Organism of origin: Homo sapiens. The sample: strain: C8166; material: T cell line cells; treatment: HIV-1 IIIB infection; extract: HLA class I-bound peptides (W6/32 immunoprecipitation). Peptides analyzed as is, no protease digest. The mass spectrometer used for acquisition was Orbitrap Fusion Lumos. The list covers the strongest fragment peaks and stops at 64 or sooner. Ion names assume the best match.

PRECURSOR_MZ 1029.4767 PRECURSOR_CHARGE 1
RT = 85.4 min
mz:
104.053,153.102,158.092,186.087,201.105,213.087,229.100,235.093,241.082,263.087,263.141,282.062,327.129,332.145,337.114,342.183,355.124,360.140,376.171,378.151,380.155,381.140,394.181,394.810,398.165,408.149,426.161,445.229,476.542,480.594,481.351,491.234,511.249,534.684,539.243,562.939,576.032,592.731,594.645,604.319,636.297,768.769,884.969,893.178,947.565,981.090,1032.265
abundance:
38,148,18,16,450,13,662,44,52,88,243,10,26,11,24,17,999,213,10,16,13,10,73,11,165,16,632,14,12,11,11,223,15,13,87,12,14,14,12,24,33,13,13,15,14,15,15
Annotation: 104.05 (imm(M)), 158.09 (int. NA-28), 186.09 (int. NA), 201.11 (int. PM-28), 213.09 (a(2)), 229.10 (int. PM), 235.09 (int. MM-28), 241.08 (b(2)), 263.09 (int. MM), 263.14 (y(2)), 327.13 (a(3)), 342.18 (int. LPM), 355.12 (b(3)), 360.14 (int. PMM), 376.17 (y(3)-18), 394.18 (y(3)), 398.17 (a(4)), 408.15 (b(4)-18), 426.16 (b(4)), 491.23 (y(4)), 511.25 (a(5)), 539.24 (b(5)), 604.32 (y(5)), 636.30 (b(6))
Likeliest peptide: [Gln->pyro-Glu]-QENALPMML [high, 99%]
Modified residues: cyclisation to pyroglutamate on the N-terminus; Calculated monoisotopic mass: 1028.4671 Da; Share of listed intensity explained: 90%; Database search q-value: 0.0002; Order taken from the database: Q1-E2, M8-L9